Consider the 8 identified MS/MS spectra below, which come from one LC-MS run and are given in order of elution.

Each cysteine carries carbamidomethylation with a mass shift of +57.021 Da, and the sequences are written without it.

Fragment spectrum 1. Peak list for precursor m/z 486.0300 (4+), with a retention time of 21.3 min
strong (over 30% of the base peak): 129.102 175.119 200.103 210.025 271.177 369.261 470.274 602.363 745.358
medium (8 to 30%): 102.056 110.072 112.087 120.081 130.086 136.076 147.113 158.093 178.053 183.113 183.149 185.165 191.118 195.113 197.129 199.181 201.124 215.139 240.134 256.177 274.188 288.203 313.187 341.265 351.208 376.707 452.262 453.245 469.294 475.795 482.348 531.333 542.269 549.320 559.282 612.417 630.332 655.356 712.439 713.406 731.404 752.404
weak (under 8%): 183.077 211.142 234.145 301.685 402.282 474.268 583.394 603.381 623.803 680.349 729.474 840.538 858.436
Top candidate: RVILTEKQELEAERVK (highly likely)
Interpreted peaks: 129.102 [y1-H2O]; 369.261 [b3]; 602.363 [y5]; 102.056 [E immonium]; 120.081 [b2-NH3++]; 731.404 [y6]; 712.439 [b6]; 130.086 [y1-NH3]; 147.113 [y1]; 482.348 [b4]; 549.320 [b9++]; 341.265 [a3]; 256.177 [b2]; 112.087 [R-NH3 immonium]; 475.795 [b8-H2O++]; 402.282 [y3]; 840.538 [b7]; 301.685 [y5++]; 583.394 [b5]

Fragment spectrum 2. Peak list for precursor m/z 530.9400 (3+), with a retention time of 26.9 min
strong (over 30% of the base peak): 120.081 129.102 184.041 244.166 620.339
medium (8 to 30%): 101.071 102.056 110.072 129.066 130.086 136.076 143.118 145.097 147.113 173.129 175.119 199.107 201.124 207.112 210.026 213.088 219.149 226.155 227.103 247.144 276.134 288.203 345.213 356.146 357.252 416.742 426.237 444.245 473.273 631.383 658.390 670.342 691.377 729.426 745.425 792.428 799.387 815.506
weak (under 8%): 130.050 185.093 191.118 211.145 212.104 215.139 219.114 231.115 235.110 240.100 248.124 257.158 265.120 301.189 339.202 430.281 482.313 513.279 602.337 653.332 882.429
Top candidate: KLN(deam)SPEETAFQTPK (almost certain)
Interpreted peaks: 129.102 [y1-H2O]; 120.081 [F immonium]; 244.166 [y2]; 620.339 [y5]; 102.056 [E immonium]; 147.113 [y1]; 444.245 [b4]; 345.213 [y3]; 691.377 [y6]; 130.086 [y1-NH3]; 670.342 [b6]; 426.237 [b4-H2O]; 792.428 [y7]; 356.146 [int. PEE]; 101.071 [Q immonium]; 226.155 [y2-H2O]; 799.387 [b7]; 473.273 [y4]; 339.202 [b3-H2O]; 602.337 [y5-H2O]; 882.429 [b8-H2O]

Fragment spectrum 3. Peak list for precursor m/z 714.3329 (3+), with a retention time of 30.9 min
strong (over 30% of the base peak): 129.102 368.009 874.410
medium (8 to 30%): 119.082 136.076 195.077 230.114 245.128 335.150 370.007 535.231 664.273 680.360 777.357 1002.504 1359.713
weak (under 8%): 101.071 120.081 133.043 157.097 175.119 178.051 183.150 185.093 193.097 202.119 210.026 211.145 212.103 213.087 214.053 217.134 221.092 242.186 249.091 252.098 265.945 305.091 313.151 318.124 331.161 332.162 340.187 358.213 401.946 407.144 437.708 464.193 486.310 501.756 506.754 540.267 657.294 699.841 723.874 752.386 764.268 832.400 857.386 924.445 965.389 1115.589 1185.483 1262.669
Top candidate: TQTM(ox)CGSPFIKPIEAECR (almost certain)
Interpreted peaks: 874.410 [y7]; 230.114 [b2]; 1002.504 [y8]; 335.150 [y2]; 245.128 [int. PF]; 664.273 [y5]; 1359.713 [y11]; 535.231 [y4]; 680.360 [y11++]; 777.357 [y6]; 183.150 [int. PI-CO]; 217.134 [int. PF-CO]; 1115.589 [y9]; 242.186 [int. IK]; 175.119 [y1]; 249.091 [int. TM(ox)]; 358.213 [int. PFI]; 501.756 [y8++]; 437.708 [y7++]; 305.091 [int. CGS]; 832.400 [y14++]; 120.081 [F immonium]; 212.103 [b2-H2O]; 857.386 [y7-NH3]; 211.145 [int. PI]; 332.162 [int. SPF]; 185.093 [int. SP]; 331.161 [b3]; 213.087 [b2-NH3]; 340.187 [int. PIE]; 764.268 [b7-H2O]; 133.043 [C(cam) immonium]; 1262.669 [y10]; 313.151 [b3-H2O]; 101.071 [Q immonium]; 752.386 [y13++]; 202.119 [a2]; 486.310 [int. PFIK]; 318.124 [y2-NH3]; 464.193 [y3]; 540.267 [int. PIEAE]; 723.874 [y12++]; 157.097 [int. SP-CO]

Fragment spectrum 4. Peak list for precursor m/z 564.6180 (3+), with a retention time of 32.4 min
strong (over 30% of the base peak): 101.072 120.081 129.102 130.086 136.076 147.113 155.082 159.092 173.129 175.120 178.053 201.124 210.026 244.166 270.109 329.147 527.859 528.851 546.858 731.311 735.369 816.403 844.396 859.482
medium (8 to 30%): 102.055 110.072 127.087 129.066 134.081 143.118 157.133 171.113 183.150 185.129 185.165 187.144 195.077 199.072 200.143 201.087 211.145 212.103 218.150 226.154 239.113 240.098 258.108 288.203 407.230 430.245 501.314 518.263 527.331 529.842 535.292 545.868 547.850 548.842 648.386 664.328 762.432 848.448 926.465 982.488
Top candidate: WDRESGLLAEQYPK (almost certain)
Interpreted peaks: 129.102 [y1-H2O]; 244.166 [y2]; 844.396 [b7]; 816.403 [a7]; 147.113 [y1]; 735.369 [y6]; 136.076 [Y immonium]; 731.311 [b6]; 130.086 [y1-NH3]; 159.092 [W immonium]; 101.072 [Q immonium]; 329.147 [int. AEQ]; 664.328 [y5]; 407.230 [y3]; 535.292 [y4]; 226.154 [y2-H2O]; 102.055 [E immonium]; 848.448 [y7]; 518.263 [y4-NH3]

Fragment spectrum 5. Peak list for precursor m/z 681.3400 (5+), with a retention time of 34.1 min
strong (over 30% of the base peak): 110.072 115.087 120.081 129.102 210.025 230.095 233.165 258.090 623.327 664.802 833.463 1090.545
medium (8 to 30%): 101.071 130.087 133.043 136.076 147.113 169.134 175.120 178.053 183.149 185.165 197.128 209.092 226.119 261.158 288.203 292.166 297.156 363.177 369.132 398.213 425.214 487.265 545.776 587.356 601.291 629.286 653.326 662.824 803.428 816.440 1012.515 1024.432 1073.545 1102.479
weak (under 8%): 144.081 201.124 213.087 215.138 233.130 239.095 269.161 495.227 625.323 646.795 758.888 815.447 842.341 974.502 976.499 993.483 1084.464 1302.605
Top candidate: FICAHPASMSVTPVYKVPAGAQPCPLPQHNK (highly likely)
Interpreted peaks: 623.327 [y5]; 120.081 [F immonium]; 129.102 [y1-H2O]; 233.165 [a2]; 833.463 [y7]; 110.072 [H immonium]; 230.095 [int. PC-CO]; 1090.545 [y9]; 258.090 [int. PC]; 261.158 [b2]; 136.076 [Y immonium]; 101.071 [Q immonium]; 398.213 [y3]; 226.119 [int. QP]; 197.128 [int. PV]; 587.356 [int. PVYKV]; 169.134 [int. PV-CO]; 297.156 [int. AQP]; 425.214 [int. PAGAQ]; 545.776 [y9++]; 369.132 [int. CAH]; 601.291 [y10-NH3++]; 1102.479 [b10]; 147.113 [y1]; 629.286 [b5]; 133.043 [C(cam) immonium]; 130.087 [y1-NH3]; 816.440 [y7-NH3]; 292.166 [int. YK]; 363.177 [int. PQH]; 993.483 [y8]; 201.124 [int. VT]; 1302.605 [b12]; 1084.464 [b10-H2O]

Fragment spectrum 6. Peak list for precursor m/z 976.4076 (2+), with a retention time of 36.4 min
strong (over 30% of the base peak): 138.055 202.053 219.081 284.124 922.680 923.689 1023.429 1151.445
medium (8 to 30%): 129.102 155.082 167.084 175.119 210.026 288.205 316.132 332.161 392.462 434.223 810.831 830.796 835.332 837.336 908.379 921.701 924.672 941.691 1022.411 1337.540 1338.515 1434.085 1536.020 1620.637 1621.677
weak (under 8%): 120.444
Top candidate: AM(ox)LPGEWENACNEMQR (almost certain)
Interpreted peaks: 219.081 [b2]; 284.124 [int. PGE]; 1151.445 [y9]; 1337.540 [y10]; 1022.411 [y8]; 1620.637 [y13]; 155.082 [b2-CH4SO]; 175.119 [y1]; 837.336 [y6]; 810.831 [y13++]; 908.379 [y7]; 332.161 [b3]; 434.223 [y3]

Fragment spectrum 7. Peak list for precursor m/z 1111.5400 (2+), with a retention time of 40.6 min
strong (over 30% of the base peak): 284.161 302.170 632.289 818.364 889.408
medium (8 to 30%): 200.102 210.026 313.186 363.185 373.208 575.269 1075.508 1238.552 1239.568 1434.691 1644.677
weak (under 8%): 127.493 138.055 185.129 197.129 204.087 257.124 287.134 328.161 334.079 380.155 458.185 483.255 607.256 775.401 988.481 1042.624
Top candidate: STLAQQGTPVYSVAWGPDSEK with an M+1 precursor (highly likely); STLAQQ(deam)GTPVYSVAWGPDSEK (less likely)
Interpreted peaks (best match): 632.289 [y6]; 284.161 [b3-H2O]; 818.364 [y7]; 889.408 [y8]; 302.170 [b3]; 575.269 [y5]; 1434.691 [y13]; 373.208 [b4]; 363.185 [y3]; 200.102 [int. AQ]; 313.186 [int. LAQ]; 1238.552 [y11]; 1075.508 [y10]; 483.255 [b5-H2O]; 988.481 [y9]; 197.129 [int. PV]; 257.124 [int. QQ]; 328.161 [int. AQQ]; 287.134 [int. QGT]; 185.129 [int. LA]

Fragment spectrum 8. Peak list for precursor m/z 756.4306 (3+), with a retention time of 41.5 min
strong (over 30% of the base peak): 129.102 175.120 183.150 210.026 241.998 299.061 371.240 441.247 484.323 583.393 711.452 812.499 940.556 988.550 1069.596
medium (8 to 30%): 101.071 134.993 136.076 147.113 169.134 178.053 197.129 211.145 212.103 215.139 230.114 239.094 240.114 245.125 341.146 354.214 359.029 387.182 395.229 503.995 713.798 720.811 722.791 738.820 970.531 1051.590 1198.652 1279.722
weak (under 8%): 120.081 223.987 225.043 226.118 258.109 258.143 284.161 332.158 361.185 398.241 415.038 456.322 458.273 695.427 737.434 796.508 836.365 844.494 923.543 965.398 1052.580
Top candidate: KTLLGPAYGSPIEQTQVLPVR (almost certain)
Interpreted peaks: 371.240 [y3]; 484.323 [y4]; 175.120 [y1]; 583.393 [y5]; 711.452 [y6]; 812.499 [y7]; 1069.596 [y9]; 988.550 [b10]; 183.150 [int. PI-CO]; 940.556 [y8]; 136.076 [Y immonium]; 197.129 [int. PV]; 211.145 [int. PI]; 970.531 [b10-H2O]; 354.214 [y3-NH3]; 230.114 [int. QT]; 101.071 [Q immonium]; 169.134 [int. PV-CO]; 1051.590 [y9-H2O]; 1279.722 [y11]; 215.139 [int. TL]; 212.103 [int. QT-H2O]; 923.543 [y8-NH3]; 258.109 [int. EQ]; 1052.580 [y9-NH3]; 226.118 [int. GPA]; 844.494 [b8]; 456.322 [b4]; 398.241 [y7-NH3++]; 332.158 [int. PAY]

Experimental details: Sample source (organism): Homo sapiens. Experimental condition: material: ejaculated spermatozoa. Peptides were produced with trypsin as the protease. Fragmented by HCD.